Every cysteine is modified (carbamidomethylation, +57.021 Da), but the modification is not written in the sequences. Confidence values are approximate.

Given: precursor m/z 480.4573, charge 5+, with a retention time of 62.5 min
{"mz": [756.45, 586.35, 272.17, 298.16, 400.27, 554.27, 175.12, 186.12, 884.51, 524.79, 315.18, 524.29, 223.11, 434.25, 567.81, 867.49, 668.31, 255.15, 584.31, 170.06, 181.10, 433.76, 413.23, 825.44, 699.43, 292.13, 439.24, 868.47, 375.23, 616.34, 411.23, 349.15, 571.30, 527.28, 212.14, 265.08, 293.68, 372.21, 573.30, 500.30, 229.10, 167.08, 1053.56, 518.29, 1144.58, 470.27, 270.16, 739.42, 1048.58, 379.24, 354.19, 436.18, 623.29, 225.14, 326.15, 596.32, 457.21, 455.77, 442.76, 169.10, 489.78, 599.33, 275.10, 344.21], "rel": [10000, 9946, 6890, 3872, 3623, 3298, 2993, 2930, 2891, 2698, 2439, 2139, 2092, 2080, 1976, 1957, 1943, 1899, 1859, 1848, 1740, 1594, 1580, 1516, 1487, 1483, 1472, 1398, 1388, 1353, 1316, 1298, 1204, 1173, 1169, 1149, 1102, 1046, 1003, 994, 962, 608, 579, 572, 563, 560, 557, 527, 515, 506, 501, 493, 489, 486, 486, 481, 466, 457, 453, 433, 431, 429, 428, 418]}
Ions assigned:
b2-NH3: 169.10
y1: 175.12
b2: 186.12
internal-PM: 229.10
y2-NH3: 255.15
y2: 272.17
internal-YQ: 292.13
y4^2+: 293.68
internal-KW: 315.18
internal-PPM: 326.15
a3: 344.21
internal-YQG: 349.15
b3-H2O: 354.19
b3: 372.21
y3: 400.27
y10^3+: 411.23
b7^2+: 413.23
y7-NH3^2+: 434.25
internal-SYQG: 436.18
internal-PPMI: 439.24
y7^2+: 442.76
internal-PMID: 457.21
b4: 500.30
y8^2+: 524.29
y8^2+ M+1: 524.79
b9^2+: 527.28
internal-PPMID: 554.27
y9^2+: 567.81
b10^2+: 584.31
y4: 586.35
y10^2+: 616.34
internal-PPMIDN: 668.31
y5: 699.43
y6: 756.45
b7: 825.44
y7-NH3: 867.49
y7: 884.51
b9: 1053.56
Top hit: GKWKPPMIDNPSYQGIWKPR
Certainty: firm
Mods: none | Calculated monoisotopic mass: 2397.2416 Da | Mass error: +3.5 ppm | Share of listed intensity explained: 76% | Cleavages seen: 15 of 19 | Protein: Calnexin (CANX, P27824) | Position in protein: 381-400

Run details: The material is from Homo sapiens. Sample conditions: material: cultured colon cancer cells; method: Q Exactive LC-MS/MS. The proteins had been digested by trypsin. Fragmentation was done with HCD.